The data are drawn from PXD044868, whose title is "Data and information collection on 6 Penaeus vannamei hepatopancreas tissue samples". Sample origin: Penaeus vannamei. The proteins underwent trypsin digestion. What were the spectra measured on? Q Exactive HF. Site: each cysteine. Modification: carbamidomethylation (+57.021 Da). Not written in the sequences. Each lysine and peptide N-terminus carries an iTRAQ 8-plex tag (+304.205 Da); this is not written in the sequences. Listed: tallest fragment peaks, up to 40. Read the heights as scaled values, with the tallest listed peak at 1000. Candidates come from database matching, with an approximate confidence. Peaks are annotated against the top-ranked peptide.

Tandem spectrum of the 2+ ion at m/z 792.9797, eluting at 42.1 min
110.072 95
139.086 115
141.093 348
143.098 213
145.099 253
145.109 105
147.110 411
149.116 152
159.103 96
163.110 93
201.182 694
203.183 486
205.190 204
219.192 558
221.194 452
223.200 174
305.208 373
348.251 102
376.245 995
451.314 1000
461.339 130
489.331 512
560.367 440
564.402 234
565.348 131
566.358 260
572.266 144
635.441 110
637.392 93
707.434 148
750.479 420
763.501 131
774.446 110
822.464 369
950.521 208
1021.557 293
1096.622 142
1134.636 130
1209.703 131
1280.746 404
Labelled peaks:
451.31: y1 +K
564.40: y2 +I
635.44: y3 +A
763.50: y4 +Q
1096.62: y7 +AFD
1209.70: y8 +L
376.25: b1 +A
489.33: b2 +L
560.37: b3 +A
707.43: b4 +F
822.46: b5 +D
950.52: b6 +Q
1021.56: b7 +A
1134.64: b8 +I
348.25: a1
461.34: a2
Suggested sequence: ALAFDQAIK (very strong)
Monoisotopic mass: 1583.9497 Da; Intensity explained: 44%; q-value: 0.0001; Taxon: Penaeus vannamei